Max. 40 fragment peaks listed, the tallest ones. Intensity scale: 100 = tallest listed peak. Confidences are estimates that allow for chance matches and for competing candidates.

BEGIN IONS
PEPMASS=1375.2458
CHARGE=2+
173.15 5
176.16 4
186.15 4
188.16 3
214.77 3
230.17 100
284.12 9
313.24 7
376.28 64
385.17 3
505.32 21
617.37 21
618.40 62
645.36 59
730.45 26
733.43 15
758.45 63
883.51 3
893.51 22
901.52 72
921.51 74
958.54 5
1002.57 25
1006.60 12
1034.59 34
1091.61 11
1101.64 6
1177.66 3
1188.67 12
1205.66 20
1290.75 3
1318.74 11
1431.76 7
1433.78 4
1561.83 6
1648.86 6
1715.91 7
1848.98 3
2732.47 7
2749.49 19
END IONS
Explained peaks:
- y1 +K[+229.1629], 376.28
- y2 +E, 505.32
- y3 +L, 618.40
- y4 +D, 733.43
- y6 +PA, 901.52
- y7 +T, 1002.57
- y8 +V, 1101.64
- y9 +S, 1188.67
- y11 +NE, 1431.76
- y14 +GNL, 1715.91
- b3 +[+42.0106]-MNK[+229.1629], 645.36
- b4 +L, 758.45
- b5 +Y, 921.51
- b6 +I, 1034.59
- b7 +G, 1091.61
- b8 +N, 1205.66
- b9 +L, 1318.74
- b11 +NE, 1561.83
- b12 +S, 1648.86
- b14 +VT, 1848.98
- y6-H2O, 883.51
- a3, 617.37
- a4, 730.45
- a5, 893.51
- a6, 1006.60
- a8, 1177.66
- a9, 1290.75
- p, 2749.49
- internal-PAD, 284.12
- internal-TPAD, 385.17
- tag ion, 230.17
Possible peptides:
#1 [+42.0106]-MNK[+229.1629]LYIGNLNESVTPADLEK[+229.1629]	firm
Modified residues: acetylation on the N-terminus, a TMT 6/10/11-plex tag on K3 and a TMT 6/10/11-plex tag on K20
Chemical formula: C116[13C]8H203N27[15N]2O38S
Monoisotopic mass: 2748.4774 Da
Precursor error: -0.1 ppm
Stretches of unproven order: M1-K3, N10-E11, P15-A16

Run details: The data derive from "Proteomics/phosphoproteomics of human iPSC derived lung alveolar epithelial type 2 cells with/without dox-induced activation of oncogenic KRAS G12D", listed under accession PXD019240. Sample species: Homo sapiens. Sample details: strain: iPSC line with NKX2-1 GFP and SFTPC tdTomato reporters; material: iPSC-derived alveolar epithelial type 2 cells; genotype: doxycycline-inducible KRAS G12D in AAVS1; extract: whole proteome; tmt mix: doxycycline vs vehicle. Proteolytic enzyme: trypsin. Spectra were acquired on Q Exactive HF-X. Fragment m/z values are singly charged equivalents where a charge could be assigned, and as recorded otherwise.